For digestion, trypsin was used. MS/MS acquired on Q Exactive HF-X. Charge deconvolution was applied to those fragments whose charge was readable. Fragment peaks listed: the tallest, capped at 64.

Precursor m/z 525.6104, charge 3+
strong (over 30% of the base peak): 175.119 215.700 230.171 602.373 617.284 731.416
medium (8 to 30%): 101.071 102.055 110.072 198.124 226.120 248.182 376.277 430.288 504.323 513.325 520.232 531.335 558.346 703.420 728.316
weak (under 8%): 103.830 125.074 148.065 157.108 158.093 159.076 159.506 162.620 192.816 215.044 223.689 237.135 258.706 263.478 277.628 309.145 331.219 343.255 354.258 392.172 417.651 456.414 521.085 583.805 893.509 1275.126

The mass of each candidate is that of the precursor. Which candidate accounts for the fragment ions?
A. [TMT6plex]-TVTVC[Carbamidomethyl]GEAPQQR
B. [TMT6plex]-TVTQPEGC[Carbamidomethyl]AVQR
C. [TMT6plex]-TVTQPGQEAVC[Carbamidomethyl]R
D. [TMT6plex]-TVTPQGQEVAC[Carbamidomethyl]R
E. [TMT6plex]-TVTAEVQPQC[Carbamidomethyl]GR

Select E ([TMT6plex]-TVTAEVQPQC[Carbamidomethyl]GR). The number of matched b and y ions is 4 for A, 4 for B, 4 for C, 4 for D and 10 for E.

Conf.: 99%
Marked peaks: 175.119 is y1+ | 392.172 is y3+ | 520.232 is y4+ | 617.284 is y5+ | 309.145 is y5++ | 331.219 is b1+ | 430.288 is b2+ | 531.335 is b3+ | 602.373 is b4+ | 731.416 is b5+ | 157.108 is y1-H2O+ | 158.093 is y1-NH3+ | 728.316 is y6-NH3+ | 513.325 is b3-H2O+ | 703.420 is a5+ | 198.124 is internal QP-CO | 226.120 is internal QP | 101.071 is imm(Q) | 102.055 is imm(E) | 230.171 is whole tag